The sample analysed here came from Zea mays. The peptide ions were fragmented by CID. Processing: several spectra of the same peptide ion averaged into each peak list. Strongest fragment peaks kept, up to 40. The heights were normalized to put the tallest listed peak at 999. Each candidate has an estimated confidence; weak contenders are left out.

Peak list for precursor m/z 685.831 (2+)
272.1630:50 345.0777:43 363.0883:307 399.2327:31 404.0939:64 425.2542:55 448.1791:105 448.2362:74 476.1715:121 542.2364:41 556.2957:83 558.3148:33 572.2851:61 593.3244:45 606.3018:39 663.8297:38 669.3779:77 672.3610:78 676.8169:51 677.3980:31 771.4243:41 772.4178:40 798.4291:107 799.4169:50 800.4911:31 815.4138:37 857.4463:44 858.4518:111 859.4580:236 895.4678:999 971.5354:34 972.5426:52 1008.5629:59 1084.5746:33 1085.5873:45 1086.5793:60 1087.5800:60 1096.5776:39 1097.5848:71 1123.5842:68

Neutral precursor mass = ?
1369.647 Da, from (m/z − 1.00728) × 2.

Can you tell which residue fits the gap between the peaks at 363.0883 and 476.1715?
The interval measures 113.0832 and matches leucine or isoleucine (L/I), residue mass 113.0841.

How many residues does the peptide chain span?
11 residues in total.

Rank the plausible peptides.
- C[Carbamidomethyl]SDLPELMHLR (prob. 99%)

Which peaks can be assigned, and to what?
895.4678 -> y7, 363.0883 -> b3, 476.1715 -> b4, 798.4291 -> y6, 448.1791 -> a4, 556.2957 -> y4, 669.3779 -> y5, 448.2362 -> y7^2, 1123.5842 -> y9, 1008.5629 -> y8, 425.2542 -> y3, 676.8169 -> precursor-H2O^2, 345.0777 -> b3-H2O, 542.2364 -> b9^2

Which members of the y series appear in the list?
y3, y4, y5, y6, y7, y8 and y9.

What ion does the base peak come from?
The peak at m/z 895.4678 is the ion y7, which here means the last 7 residues (PELMHLR), charge 1+.

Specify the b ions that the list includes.
b3, b4 and b9.